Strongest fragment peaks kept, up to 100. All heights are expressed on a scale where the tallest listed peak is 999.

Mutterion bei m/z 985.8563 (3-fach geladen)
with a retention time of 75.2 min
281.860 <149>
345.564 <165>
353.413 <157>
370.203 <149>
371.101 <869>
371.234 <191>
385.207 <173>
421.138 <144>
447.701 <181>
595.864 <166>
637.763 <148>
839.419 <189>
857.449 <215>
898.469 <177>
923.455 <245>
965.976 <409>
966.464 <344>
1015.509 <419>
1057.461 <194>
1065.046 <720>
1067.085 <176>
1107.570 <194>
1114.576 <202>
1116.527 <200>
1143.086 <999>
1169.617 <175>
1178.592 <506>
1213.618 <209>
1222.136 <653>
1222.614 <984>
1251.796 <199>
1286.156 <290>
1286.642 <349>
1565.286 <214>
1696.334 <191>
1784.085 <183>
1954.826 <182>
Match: ISALQSAGVVVSMSPAQ[Deamidated]LGTTIYKEFEK
Conf.: 70%
Marked peaks: y17++ (965.976) | y18++ (1015.509) | y19++ (1065.046) | y20++ (1114.576) | y21++ (1143.086) | y22++ (1178.592) | y23-NH3++ (1213.618) | y23++ (1222.136) | y24++ (1286.156)

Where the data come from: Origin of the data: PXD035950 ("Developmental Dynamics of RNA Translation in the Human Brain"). Source organism: Homo sapiens. Recorded for this sample: material: cerebral cortex; time: adult. Digestion enzyme: trypsin. Fragmentation by CID; spectra measured on LTQ Orbitrap Velos.